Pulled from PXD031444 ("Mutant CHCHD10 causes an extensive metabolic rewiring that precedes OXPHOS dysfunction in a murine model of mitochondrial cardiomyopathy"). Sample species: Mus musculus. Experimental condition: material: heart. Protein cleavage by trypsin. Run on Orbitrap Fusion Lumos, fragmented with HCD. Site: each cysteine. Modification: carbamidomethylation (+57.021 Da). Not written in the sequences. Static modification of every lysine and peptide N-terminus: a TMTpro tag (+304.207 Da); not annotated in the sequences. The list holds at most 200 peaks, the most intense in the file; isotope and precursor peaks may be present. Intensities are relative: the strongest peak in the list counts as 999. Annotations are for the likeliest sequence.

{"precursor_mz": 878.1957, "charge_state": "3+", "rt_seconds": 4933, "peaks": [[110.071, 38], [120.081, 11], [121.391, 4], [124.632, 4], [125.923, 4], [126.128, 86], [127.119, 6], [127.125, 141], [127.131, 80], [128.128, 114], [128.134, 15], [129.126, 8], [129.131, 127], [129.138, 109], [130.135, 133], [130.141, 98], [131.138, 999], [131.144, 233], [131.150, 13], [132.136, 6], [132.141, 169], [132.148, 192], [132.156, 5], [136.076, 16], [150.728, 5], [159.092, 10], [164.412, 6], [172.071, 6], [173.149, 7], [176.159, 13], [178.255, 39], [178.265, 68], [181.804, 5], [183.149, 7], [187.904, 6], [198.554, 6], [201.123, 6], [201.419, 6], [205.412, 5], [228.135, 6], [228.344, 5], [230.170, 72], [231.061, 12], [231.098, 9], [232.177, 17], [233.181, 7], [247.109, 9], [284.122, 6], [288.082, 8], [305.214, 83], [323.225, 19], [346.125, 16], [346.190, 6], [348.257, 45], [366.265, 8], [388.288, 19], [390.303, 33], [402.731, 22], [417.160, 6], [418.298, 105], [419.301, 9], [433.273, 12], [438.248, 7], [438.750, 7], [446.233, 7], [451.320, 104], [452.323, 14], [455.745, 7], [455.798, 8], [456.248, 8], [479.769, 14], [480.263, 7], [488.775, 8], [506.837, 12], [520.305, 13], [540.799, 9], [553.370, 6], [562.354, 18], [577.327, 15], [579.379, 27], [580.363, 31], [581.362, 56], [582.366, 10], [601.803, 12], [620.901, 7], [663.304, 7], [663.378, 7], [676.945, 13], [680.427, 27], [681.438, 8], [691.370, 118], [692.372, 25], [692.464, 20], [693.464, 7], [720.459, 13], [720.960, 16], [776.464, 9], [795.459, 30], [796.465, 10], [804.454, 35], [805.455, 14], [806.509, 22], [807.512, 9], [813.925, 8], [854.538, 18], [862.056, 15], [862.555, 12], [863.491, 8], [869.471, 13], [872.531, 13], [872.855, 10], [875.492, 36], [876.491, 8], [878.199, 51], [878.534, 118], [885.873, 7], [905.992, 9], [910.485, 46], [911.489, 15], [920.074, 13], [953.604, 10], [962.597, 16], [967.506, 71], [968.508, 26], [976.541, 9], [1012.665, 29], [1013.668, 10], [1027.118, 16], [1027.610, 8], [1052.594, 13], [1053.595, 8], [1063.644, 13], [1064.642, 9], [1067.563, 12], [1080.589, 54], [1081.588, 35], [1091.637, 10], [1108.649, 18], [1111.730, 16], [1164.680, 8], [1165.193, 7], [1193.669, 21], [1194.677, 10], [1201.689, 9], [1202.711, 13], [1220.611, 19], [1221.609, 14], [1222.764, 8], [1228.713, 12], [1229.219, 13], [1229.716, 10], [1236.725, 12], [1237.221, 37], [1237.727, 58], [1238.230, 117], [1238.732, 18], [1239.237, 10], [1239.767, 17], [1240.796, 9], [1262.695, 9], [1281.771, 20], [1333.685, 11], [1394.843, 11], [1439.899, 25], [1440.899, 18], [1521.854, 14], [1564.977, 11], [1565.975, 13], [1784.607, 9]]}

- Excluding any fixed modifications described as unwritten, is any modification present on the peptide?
  No reportable modification.

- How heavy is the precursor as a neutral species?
  Taking the proton mass 1.00728 off the m/z and then multiplying by 3 gives 2631.565 Da.

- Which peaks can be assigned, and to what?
  y(1) = 451.320 | y(2) = 580.363 | y(3) = 1012.665 | y(3)²⁺ = 506.837 | y(4) = 1111.730 | y(6)²⁺ = 676.945 | y(7) = 1439.899 | y(7)²⁺ = 720.459 | y(10)²⁺ = 862.056 | b(1) = 418.298 | b(2) = 581.362 | b(3) = 680.427 | b(4) = 795.459 | b(5) = 910.485 | b(6) = 967.506 | b(7) = 1080.589 | b(8) = 1193.669 | b(11) = 1521.854 | b(13)²⁺ = 1027.118 | b(14)²⁺ = 1091.637 | y(2)-H2O = 562.354 | y(5)-NH3 = 1222.764 | b(9)-H2O = 1262.695 | a(1) = 390.303 | a(2) = 553.370 | a(7) = 1052.594 | precursor-NH3³⁺ = 872.531 | precursor³⁺ = 878.199 | internal DDG = 288.082 | imm. Y = 136.076 | cleaved tag = 305.214 | reporter ion = 126.128 | reporter ion = 127.119 | reporter ion = 127.125 | reporter ion = 127.131 | reporter ion = 128.128 | reporter ion = 128.134 | reporter ion = 129.126 | reporter ion = 129.131 | reporter ion = 129.138 | reporter ion = 130.135 | reporter ion = 130.141 | reporter ion = 131.138 | reporter ion = 131.144 | reporter ion = 131.150 | reporter ion = 132.136 | reporter ion = 132.141 | reporter ion = 132.148 | b(1) iso1 = 419.301 | y(1) iso1 = 452.323 | b(2) iso1 = 582.366 | y(7)²⁺ iso1 = 720.960 | b(4) iso1 = 796.465 | y(10)²⁺ iso1 = 862.555 | precursor³⁺ iso1 = 878.534 | b(5) iso1 = 911.489 | b(6) iso1 = 968.508 | y(3) iso1 = 1013.668 | a(7) iso1 = 1053.595 | b(7) iso1 = 1081.588 | b(8) iso1 = 1194.677 | y(7) iso1 = 1440.899

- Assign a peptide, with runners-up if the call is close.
  * IYVDDGLISLQVKEK - very strong, 99%

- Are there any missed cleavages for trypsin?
  Missed cleavage count: 1; located after K13.